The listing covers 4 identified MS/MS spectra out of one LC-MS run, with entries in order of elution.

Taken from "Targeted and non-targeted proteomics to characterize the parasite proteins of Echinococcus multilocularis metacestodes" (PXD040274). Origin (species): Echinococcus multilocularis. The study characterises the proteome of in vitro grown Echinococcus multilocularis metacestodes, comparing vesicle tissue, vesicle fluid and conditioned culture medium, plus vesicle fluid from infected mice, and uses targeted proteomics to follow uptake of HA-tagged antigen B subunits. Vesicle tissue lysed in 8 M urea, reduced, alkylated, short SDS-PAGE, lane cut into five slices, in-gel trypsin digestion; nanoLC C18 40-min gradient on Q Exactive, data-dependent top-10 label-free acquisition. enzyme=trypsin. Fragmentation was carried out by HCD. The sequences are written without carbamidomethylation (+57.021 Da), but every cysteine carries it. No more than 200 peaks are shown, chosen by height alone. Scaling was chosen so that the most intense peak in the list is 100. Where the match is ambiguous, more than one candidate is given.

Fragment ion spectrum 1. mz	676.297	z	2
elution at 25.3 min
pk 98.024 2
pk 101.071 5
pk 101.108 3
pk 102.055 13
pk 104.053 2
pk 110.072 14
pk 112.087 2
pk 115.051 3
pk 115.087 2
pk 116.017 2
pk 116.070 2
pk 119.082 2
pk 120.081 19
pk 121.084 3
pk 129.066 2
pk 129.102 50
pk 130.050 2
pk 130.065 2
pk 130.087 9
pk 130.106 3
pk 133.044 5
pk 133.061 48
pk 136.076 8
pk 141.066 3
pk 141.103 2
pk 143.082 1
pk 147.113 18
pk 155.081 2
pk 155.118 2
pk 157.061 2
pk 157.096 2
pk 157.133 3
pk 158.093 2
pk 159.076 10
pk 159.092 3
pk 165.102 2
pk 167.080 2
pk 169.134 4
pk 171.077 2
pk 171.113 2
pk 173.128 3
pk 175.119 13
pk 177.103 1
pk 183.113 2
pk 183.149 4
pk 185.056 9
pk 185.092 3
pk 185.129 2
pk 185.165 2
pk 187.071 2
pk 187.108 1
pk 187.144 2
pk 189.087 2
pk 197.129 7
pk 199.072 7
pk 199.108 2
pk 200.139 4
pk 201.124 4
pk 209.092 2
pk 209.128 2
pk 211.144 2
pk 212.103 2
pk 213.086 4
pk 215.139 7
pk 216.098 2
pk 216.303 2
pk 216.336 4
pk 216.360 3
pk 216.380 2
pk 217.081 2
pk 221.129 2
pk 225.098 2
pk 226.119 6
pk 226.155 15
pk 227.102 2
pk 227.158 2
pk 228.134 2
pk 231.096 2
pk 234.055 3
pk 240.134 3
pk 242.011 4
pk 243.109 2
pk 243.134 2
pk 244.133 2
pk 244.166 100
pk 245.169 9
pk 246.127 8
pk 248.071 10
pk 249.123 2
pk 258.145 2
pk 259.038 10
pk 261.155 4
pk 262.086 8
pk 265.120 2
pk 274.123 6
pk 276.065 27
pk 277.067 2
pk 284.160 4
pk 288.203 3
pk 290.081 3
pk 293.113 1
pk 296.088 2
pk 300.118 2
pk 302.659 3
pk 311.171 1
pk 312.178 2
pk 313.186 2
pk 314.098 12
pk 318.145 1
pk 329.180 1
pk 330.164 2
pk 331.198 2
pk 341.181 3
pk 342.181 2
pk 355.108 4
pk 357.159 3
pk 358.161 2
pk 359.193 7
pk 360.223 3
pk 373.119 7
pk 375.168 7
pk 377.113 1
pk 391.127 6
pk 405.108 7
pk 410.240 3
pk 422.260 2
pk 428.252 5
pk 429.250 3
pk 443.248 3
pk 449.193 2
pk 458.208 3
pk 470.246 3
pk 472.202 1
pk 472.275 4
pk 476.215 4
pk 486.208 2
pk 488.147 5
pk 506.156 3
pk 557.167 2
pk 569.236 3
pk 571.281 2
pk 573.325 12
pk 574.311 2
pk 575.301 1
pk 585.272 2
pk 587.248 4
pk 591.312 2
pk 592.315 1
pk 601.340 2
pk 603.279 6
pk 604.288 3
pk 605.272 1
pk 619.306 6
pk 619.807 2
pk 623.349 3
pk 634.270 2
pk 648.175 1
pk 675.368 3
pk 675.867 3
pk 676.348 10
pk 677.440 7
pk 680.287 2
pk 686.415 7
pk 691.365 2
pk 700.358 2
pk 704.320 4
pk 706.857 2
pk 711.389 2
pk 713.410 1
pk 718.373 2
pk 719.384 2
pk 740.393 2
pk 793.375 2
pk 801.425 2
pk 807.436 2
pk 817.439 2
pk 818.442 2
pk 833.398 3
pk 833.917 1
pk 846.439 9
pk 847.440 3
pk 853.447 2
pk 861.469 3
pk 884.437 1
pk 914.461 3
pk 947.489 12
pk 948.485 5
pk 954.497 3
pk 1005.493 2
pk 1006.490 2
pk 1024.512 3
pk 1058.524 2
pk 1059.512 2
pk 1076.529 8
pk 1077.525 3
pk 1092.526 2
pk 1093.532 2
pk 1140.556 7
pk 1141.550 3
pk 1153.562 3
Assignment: DCETCITLDPK 0.99
Backbone bonds with an ion: 9 of 10
From protein: Stress-induced-phosphoprotein 1 (EmuJ_000264900, A0A087W2F4)
Protein's organism: Echinococcus multilocularis
Observed mass: 1350.579 Da
Matched peaks: 101.108 imm. K; 102.055 imm. E; 129.102 y(1)-18; 130.087 y(1)-17; 133.044 imm. C(cam); 147.113 y(1); 226.155 y(2)-18; 227.158 y(2)-18 isotope; 244.166 y(2); 245.169 y(2) isotope; 248.071 a(2); 276.065 b(2); 277.067 b(2) isotope; 330.164 int(TLD); 341.181 y(3)-18; 342.181 y(3)-18 isotope; 357.159 int(TCI-18); 358.161 int(TCI-18) isotope; 359.193 y(3); 373.119 int(CET-18); 375.168 int(TCI); 377.113 a(3); 391.127 int(CET); 405.108 b(3); 443.248 int(ITLD); 472.275 y(4); 476.215 int(TCIT); 488.147 b(4)-18; 506.156 b(4); 573.325 y(5); 648.175 b(5)-18; 686.415 y(6); 846.439 y(7); 847.440 y(7) isotope; 947.489 y(8); 948.485 y(8) isotope; 1058.524 y(9)-18; 1059.512 y(9)-17; 1076.529 y(9); 1077.525 y(9) isotope

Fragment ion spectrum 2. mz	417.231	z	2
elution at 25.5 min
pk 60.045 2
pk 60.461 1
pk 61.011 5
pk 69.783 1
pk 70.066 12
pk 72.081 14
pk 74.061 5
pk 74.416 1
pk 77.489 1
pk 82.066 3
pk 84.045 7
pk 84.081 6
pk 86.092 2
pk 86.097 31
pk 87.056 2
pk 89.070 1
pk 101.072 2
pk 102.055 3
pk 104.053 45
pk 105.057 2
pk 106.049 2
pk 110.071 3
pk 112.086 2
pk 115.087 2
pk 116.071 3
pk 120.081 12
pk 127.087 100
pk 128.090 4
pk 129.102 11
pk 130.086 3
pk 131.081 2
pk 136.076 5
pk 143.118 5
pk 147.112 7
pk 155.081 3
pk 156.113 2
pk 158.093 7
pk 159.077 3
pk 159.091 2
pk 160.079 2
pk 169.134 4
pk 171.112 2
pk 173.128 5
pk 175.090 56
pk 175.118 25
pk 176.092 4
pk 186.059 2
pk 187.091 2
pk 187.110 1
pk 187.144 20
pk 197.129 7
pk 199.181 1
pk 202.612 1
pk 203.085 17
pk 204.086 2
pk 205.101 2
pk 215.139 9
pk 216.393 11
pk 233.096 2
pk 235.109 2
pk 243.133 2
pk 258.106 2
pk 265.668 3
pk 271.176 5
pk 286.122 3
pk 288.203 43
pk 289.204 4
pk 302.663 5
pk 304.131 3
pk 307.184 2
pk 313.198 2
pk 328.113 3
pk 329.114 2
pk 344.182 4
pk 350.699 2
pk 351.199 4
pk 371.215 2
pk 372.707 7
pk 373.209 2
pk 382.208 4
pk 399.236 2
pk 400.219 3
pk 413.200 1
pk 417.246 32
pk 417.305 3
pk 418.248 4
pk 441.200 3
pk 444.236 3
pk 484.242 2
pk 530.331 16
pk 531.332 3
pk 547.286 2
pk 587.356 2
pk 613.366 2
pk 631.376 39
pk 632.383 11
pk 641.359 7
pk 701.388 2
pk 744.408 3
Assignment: AMTIEIR 0.95
Backbone bonds with an ion: 4 of 6
Observed mass: 832.447 Da
Matched peaks: 74.061 imm. T; 84.045 imm. E-18; 86.097 imm. L/I; 102.055 imm. E; 104.053 imm. M; 105.057 imm. M isotope; 112.086 imm. R-17; 158.093 y(1)-17; 175.090 a(2); 175.118 y(1); 176.092 a(2) isotope; 187.144 int(TI-28); 197.129 int(TI-18); 203.085 b(2); 204.086 b(2) isotope; 205.101 int(MT-28); 215.139 int(TI); 233.096 int(MT); 243.133 int(IE); 265.668 y(4)(2+); 271.176 y(2)-17; 286.122 b(3)-18; 288.203 y(2); 289.204 y(2) isotope; 304.131 b(3); 307.184 y(5)-18(2+); 344.182 int(TIE); 372.707 y(6)-18(2+); 373.209 y(6)-18(2+) isotope; 399.236 y(3)-18; 400.219 y(3)-17; 530.331 y(4); 531.332 y(4) isotope; 613.366 y(5)-18; 631.376 y(5); 632.383 y(5) isotope; 744.408 y(6)-18

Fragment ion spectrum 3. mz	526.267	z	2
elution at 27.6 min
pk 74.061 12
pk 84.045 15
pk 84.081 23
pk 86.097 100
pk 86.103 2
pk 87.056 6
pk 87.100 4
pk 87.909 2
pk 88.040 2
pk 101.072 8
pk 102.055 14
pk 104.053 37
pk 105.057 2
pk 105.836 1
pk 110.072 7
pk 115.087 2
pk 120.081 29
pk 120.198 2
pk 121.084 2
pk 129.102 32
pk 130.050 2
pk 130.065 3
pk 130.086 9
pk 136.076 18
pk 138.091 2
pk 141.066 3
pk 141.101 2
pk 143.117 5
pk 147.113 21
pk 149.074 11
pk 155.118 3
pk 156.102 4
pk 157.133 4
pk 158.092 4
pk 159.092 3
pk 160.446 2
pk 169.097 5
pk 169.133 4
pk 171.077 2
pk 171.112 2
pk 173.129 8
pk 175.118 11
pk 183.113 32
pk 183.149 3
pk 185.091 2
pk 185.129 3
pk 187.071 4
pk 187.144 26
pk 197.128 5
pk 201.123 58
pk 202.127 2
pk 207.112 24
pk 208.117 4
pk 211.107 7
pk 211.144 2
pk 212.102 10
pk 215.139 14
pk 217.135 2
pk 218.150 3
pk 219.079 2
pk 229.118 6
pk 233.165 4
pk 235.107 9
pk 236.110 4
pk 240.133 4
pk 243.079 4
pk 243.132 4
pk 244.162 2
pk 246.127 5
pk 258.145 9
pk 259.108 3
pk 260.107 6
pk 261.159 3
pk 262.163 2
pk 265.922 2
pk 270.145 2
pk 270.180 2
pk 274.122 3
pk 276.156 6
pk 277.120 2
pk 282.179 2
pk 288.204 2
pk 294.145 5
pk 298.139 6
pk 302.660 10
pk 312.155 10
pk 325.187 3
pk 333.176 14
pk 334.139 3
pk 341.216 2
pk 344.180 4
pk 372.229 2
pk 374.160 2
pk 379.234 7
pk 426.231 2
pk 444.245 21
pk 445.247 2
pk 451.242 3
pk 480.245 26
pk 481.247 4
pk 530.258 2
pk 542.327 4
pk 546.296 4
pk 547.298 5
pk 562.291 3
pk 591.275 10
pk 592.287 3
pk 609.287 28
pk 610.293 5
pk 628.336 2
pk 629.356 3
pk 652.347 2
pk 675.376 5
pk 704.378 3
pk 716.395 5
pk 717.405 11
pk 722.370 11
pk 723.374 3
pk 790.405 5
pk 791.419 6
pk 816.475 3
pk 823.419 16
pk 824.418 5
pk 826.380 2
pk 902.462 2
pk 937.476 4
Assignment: EVTLEFGEK 0.99
Backbone bonds with an ion: 7 of 8
From protein: Pyruvate kinase (EmuJ_001078100, A0A068YEU5)
Protein's organism: Echinococcus multilocularis
Observed mass: 1050.519 Da
Matched peaks: 74.061 imm. T; 84.045 imm. E-18; 84.081 imm. K-17; 86.097 imm. L/I; 87.100 imm. L/I isotope; 102.055 a(1); 120.081 imm. F; 121.084 imm. F isotope; 129.102 y(1)-18; 130.086 y(1)-17; 147.113 y(1); 187.071 int(GE); 187.144 int(TL-28); 197.128 int(TL-18); 201.123 a(2); 202.127 a(2) isotope; 211.107 b(2)-18; 215.139 int(TL); 229.118 b(2); 243.132 int(LE); 258.145 y(2)-18; 259.108 int(EF-18); 276.156 y(2); 277.120 int(EF); 312.155 b(3)-18; 333.176 y(3); 334.139 int(EFG); 344.180 int(TLE); 480.245 y(4); 481.247 y(4) isotope; 591.275 y(5)-18; 609.287 y(5); 610.293 y(5) isotope; 722.370 y(6); 723.374 y(6) isotope; 823.419 y(7); 824.418 y(7) isotope

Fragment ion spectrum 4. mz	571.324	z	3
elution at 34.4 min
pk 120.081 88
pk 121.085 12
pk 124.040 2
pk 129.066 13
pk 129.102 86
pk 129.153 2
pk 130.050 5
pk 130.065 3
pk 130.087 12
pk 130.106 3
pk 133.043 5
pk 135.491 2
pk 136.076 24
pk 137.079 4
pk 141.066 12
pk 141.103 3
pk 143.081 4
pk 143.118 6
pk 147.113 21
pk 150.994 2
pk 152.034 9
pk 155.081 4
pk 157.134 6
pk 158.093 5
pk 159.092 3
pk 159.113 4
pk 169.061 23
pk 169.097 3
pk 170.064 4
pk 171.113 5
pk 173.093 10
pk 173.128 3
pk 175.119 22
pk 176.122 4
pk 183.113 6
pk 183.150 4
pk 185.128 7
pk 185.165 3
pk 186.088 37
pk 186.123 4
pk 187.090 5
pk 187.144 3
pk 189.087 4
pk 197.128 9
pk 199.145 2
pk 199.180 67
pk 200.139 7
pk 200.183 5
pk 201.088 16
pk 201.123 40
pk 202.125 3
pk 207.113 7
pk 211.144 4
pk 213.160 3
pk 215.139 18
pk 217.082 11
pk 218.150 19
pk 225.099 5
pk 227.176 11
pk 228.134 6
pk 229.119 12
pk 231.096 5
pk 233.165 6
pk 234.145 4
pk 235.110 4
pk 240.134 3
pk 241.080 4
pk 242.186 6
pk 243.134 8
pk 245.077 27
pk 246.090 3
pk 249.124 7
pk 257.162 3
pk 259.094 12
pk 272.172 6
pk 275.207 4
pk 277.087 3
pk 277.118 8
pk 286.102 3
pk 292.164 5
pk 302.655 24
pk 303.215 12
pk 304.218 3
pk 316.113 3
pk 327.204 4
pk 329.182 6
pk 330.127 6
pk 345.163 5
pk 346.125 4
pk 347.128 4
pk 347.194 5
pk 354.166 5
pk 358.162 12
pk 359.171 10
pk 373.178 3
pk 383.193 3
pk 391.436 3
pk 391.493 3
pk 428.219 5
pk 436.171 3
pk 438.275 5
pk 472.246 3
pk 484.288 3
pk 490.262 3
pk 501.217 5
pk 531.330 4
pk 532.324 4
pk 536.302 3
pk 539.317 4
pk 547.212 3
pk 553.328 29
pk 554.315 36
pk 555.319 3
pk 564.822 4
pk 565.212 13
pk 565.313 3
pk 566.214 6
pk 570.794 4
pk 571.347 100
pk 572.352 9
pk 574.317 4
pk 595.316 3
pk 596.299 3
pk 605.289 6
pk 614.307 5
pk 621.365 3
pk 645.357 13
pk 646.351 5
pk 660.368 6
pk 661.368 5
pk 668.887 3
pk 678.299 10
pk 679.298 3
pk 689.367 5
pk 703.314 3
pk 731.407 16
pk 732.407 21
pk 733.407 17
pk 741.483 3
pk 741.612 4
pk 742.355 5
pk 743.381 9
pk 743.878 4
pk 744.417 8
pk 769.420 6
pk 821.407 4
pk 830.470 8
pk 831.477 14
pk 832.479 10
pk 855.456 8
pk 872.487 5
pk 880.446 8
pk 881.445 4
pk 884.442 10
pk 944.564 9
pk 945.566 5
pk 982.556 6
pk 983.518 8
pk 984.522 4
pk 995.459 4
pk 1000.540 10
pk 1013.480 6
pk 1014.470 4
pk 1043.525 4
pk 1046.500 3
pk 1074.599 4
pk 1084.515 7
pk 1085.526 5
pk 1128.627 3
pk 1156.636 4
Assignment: LIDELKQQVANLEAK 0.99
Backbone bonds with an ion: 11 of 14
From protein: Myosin heavy chain non muscle (EmuJ_000479300, A0A068Y5H6)
Protein's organism: Echinococcus multilocularis
Observed mass: 1710.950 Da
Matched peaks: 129.102 y(1)-18; 130.087 y(1)-17; 147.113 y(1); 199.180 a(2); 200.139 y(2)-18; 200.183 a(2) isotope; 201.123 y(2)-17; 202.125 y(2)-17 isotope; 218.150 y(2); 227.176 b(2); 329.182 y(3)-18; 347.194 y(3); 358.162 int(IDE); 484.288 int(KQQV); 564.822 y(10)(2+); 565.313 precursor-18(3+); 574.317 y(5); 621.365 y(11)(2+); 645.357 y(6); 744.417 y(7); 855.456 y(8)-17; 872.487 y(8); 983.518 y(9)-17; 984.522 y(9)-17 isotope; 1000.540 y(9); 1128.627 y(10)